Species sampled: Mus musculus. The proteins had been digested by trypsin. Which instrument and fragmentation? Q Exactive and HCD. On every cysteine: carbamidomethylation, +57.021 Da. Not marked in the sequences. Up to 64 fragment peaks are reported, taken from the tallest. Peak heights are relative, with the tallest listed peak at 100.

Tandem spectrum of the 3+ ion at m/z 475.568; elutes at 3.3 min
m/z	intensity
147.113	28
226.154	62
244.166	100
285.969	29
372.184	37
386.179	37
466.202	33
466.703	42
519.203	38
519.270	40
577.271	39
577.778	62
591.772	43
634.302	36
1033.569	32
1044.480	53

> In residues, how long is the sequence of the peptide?
It has 11 residues.

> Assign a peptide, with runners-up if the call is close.
1. YRGQEHCLHPK - 99%

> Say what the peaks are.
147.113: y1, 244.166: y2, 634.302: b5, 386.179: b6 2+, 466.202: b7 2+, 1044.480: b8

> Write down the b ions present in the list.
b5, b6, b7 and b8.